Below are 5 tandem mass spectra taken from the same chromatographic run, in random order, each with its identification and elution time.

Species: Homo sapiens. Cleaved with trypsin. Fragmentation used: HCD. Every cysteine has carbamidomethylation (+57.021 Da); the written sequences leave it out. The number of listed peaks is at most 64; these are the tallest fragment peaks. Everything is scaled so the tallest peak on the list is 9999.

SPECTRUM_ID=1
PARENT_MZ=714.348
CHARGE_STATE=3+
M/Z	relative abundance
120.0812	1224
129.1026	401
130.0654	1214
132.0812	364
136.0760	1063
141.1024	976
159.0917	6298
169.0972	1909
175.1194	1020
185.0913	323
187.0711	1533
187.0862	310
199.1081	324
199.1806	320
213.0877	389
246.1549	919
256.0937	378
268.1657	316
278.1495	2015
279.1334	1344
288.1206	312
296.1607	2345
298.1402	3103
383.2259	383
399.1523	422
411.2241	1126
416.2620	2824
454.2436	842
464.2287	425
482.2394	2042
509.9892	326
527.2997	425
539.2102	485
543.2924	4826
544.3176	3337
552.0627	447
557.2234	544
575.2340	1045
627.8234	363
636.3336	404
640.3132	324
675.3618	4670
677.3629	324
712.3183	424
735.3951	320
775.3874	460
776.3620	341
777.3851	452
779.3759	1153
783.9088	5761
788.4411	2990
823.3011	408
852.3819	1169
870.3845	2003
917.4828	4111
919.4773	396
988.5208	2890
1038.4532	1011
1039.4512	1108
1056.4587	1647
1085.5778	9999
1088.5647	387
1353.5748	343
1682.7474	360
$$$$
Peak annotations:
- y1 +R, 175.1194
- y2 +A, 246.1549
- y4 +GL, 416.2620
- y5 +Q, 544.3176
- y6 +M, 675.3618
- y7 +L, 788.4411
- y8 +E, 917.4828
- y9 +A, 988.5208
- y10 +P, 1085.5778
- y10(2+), 543.2924
- y11(2+) +W, 636.3336
- y13(2+) +PT, 735.3951
- y14(2+) +P, 783.9088
- b3 +ETG, 288.1206
- b6 +ESA, 575.2340
- b9 +PPT, 870.3845
- b10 +W, 1056.4587
- b13 +PAE, 1353.5748
- y5-NH3, 527.2997
- y11-NH3(2+), 627.8234
- y14-NH3(2+), 775.3874
- b2-H2O, 213.0877
- b4-H2O, 399.1523
- b6-H2O, 557.2234
- b9-H2O, 852.3819
- b10-H2O, 1038.4532
- internal AP-CO, 141.1024
- internal AP, 169.0972
- internal GE, 187.0711
- internal PT, 199.1081
- internal PPT-H2O, 278.1495
- internal PPT, 296.1607
- internal PAE, 298.1402
- internal PAEL, 411.2241
- internal PPTW, 482.2394
- imm. W, 159.0917
- b10-H2O isotope, 1039.4512
Sequence: ETGESAPPTWPAELMQGLAR - 0.99
Eluted at 55.8 min

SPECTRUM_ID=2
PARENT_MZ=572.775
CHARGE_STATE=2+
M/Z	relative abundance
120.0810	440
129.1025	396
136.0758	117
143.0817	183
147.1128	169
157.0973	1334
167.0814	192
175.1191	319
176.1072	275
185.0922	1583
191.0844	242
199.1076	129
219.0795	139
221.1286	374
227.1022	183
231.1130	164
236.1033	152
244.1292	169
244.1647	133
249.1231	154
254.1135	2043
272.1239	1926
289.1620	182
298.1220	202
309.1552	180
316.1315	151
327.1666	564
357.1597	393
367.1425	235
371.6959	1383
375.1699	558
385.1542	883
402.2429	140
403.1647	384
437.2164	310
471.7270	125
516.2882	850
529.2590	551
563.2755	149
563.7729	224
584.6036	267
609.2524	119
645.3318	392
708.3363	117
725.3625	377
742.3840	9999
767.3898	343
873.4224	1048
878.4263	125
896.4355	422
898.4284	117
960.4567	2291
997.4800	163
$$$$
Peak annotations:
- y1 +R, 175.1191
- y2 +N, 289.1620
- y3 +L, 402.2429
- y4 +N, 516.2882
- y5 +E, 645.3318
- y6 +P, 742.3840
- y6(2+), 371.6959
- y7 +M, 873.4224
- y7(2+), 437.2164
- y8 +S, 960.4567
- y9(2+) +P, 529.2590
- b2 +SP, 185.0922
- b3 +S, 272.1239
- b4 +M, 403.1647
- y6-NH3, 725.3625
- y8-H2O(2+), 471.7270
- b2-H2O, 167.0814
- b3-H2O, 254.1135
- b4-H2O, 385.1542
- a2, 157.0973
- a3, 244.1292
- a4, 375.1699
- parent-H2O(2+), 563.7729
- internal SM-CO, 191.0844
- internal PE-CO, 199.1076
- internal SM, 219.0795
- internal PE, 227.1022
- internal PSM-H2O, 298.1220
- internal PSM, 316.1315
Sequence: SPSMPENLNR - 0.99
Eluted at 31.7 min

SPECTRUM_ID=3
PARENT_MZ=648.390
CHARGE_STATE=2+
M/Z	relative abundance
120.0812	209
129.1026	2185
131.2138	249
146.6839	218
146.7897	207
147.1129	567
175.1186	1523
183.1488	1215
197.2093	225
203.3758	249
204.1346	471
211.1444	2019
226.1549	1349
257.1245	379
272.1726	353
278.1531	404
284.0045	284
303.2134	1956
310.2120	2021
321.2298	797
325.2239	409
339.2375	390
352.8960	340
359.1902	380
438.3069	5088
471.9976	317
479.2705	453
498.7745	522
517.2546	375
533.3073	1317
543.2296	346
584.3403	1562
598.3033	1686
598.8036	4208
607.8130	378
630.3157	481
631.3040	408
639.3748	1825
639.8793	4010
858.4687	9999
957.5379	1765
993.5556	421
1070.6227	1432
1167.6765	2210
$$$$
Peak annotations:
- y1 +R, 175.1186
- y2 +K, 303.2134
- y4 +TQ(deam), 533.3073
- y7 +PLD, 858.4687
- y8 +V, 957.5379
- y8(2+), 479.2705
- y9 +I, 1070.6227
- y10 +P, 1167.6765
- y10(2+), 584.3403
- b2 +KP, 226.1549
- b3 +I, 339.2375
- b4 +V, 438.3069
- b9, 993.5556
- y5-H2O, 630.3157
- y5-NH3, 631.3040
- b3-H2O, 321.2298
- parent-H2O(2+), 639.3748
- parent-NH3(2+), 639.8793
- internal PI-CO, 183.1488
- internal PI, 211.1444
- internal PIV, 310.2120
- internal TQ(deam)K, 359.1902
Sequence: KPIVPLDTQ(deam)KR - 0.99
Eluted at 30.7 min

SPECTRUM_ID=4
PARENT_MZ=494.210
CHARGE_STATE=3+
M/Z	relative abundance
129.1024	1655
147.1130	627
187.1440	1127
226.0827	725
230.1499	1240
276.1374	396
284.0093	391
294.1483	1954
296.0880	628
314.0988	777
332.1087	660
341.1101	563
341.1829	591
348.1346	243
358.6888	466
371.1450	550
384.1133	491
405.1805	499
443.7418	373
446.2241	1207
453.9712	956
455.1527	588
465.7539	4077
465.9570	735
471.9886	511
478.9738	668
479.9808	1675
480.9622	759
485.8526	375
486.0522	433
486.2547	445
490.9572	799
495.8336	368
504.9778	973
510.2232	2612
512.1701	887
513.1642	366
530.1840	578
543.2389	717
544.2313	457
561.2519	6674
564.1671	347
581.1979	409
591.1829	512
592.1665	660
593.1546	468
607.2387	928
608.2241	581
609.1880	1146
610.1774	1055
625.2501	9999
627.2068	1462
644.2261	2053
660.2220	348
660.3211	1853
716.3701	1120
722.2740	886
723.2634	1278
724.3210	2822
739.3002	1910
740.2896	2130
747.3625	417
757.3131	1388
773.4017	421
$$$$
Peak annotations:
- y1 +K, 147.1130
- y2 +M(ox), 294.1483
- y4 +SE, 510.2232
- y5 +D, 625.2501
- y6 +V, 724.3210
- b5, 530.1840
- b6 +N, 644.2261
- b7 +L, 757.3131
- y1-H2O, 129.1024
- y2-CH4SO, 230.1499
- y2-H2O, 276.1374
- y3-H2O, 405.1805
- y4-CH4SO, 446.2241
- y5-CH4SO, 561.2519
- y5-H2O, 607.2387
- y5-NH3, 608.2241
- y6-CH4SO, 660.3211
- y7-CH4SO, 773.4017
- b2-H2O, 226.0827
- b3-H2O, 341.1101
- b4-H2O, 455.1527
- b5-H2O, 512.1701
- b6-NH3, 627.2068
- b7-H2O, 739.3002
- b7-NH3, 740.2896
- internal DSE-H2O, 314.0988
- internal DSE, 332.1087
Sequence: ENDNGNLVDSEM(ox)K - 0.99
Eluted at 28.0 min

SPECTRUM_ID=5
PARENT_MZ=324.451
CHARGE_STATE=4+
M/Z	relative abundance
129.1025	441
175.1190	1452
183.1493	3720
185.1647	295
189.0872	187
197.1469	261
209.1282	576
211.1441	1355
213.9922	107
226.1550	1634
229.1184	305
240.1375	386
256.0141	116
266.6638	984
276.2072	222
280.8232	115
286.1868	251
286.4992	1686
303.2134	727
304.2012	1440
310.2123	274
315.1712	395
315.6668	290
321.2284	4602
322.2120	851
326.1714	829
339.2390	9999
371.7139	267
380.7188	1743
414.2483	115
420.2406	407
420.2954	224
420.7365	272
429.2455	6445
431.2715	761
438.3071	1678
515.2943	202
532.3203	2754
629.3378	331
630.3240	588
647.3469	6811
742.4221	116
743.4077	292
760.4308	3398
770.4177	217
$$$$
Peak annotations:
- y1 +R, 175.1190
- y2 +K, 303.2134
- y3 +Q, 431.2715
- y4 +T, 532.3203
- y4(2+), 266.6638
- y5 +D, 647.3469
- y6 +L, 760.4308
- y6(2+), 380.7188
- y7(2+) +P, 429.2455
- y7(3+), 286.4992
- b2 +KP, 226.1550
- b3 +I, 339.2390
- b4 +V, 438.3071
- y2-NH3, 286.1868
- y3-NH3, 414.2483
- y4-NH3, 515.2943
- y5-H2O, 629.3378
- y5-NH3, 630.3240
- y5-H2O(2+), 315.1712
- y5-NH3(2+), 315.6668
- y6-H2O, 742.4221
- y6-NH3, 743.4077
- y6-H2O(2+), 371.7139
- y7-H2O(2+), 420.2406
- y7-NH3(2+), 420.7365
- b2-NH3, 209.1282
- b3-H2O, 321.2284
- b3-NH3, 322.2120
- b4-H2O, 420.2954
- b4-NH3(2+), 211.1441
- internal LD, 229.1184
- internal PIV, 310.2123
- internal PLD, 326.1714
Sequence: KPIVPLDTQKR - 0.99
Eluted at 29.9 min